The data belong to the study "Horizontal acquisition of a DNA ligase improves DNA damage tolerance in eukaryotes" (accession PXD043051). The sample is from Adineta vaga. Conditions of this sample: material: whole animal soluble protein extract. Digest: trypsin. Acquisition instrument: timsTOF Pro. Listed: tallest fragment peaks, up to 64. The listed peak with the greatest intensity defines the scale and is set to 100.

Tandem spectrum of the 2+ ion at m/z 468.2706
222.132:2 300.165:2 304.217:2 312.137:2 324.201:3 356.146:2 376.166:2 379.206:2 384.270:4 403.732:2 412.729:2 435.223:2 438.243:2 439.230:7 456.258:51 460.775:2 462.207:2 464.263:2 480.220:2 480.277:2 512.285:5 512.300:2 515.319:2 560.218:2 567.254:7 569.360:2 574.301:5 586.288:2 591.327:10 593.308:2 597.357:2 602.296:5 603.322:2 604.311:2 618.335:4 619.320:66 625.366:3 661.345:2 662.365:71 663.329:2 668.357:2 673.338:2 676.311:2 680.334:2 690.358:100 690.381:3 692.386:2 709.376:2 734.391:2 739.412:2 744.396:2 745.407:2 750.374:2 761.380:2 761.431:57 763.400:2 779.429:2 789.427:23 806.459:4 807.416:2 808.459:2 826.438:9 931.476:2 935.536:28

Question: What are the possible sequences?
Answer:
- RAIDYAVK	highly likely

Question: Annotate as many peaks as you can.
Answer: 324.20 b3-NH3; 438.24 b4-H2O; 439.23 b4-NH3; 456.26 b4; 480.28 y4; 591.33 a5; 602.30 b5-NH3; 619.32 b5; 662.37 a6; 673.34 b6-NH3; 690.36 b6; 690.38 y6-H2O; 761.43 a7; 779.43 y7; 789.43 b7; 935.54 parent

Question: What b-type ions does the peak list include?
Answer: b4, b5, b6 and b7.